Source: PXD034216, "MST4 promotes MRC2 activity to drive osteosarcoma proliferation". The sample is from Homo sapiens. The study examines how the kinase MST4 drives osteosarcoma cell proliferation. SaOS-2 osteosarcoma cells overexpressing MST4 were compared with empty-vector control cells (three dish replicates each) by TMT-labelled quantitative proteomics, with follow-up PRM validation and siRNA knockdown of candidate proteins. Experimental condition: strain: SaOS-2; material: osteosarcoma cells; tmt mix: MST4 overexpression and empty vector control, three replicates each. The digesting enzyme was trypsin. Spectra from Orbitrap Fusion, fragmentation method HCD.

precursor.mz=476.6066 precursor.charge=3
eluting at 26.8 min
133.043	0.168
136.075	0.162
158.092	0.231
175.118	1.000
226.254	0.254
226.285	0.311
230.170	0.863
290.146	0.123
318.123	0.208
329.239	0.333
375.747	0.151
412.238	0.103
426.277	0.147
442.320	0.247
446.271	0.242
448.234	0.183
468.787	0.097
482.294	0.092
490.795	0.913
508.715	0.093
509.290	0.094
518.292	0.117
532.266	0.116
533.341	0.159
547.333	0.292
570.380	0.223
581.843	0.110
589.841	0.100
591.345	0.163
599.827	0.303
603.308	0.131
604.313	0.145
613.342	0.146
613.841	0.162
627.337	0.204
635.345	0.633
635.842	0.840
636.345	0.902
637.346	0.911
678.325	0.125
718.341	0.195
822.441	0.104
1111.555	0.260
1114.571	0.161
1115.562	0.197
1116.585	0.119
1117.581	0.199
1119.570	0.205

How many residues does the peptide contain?
7 residues.

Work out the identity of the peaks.
y1 at 175.118, y3 at 448.234, y5 at 678.325, y6++ at 518.292, b2++ at 375.747, b3++ at 426.277, b4++ at 490.795, b5++ at 547.333, y1-NH3 at 158.092, y2-NH3 at 318.123, y6-H2O++ at 509.290, imm C(cam) at 133.043, imm Y at 136.075, whole tag at 230.170

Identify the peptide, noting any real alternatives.
[TMT6plex]-YK[TMT6plex]TELC[Carbamidomethyl]R - 0.99

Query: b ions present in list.
b2, b3, b4 and b5.

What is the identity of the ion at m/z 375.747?
Ion: b2++. m/z: 375.747. Corresponds to the first 2 residues (YK), charge 2+.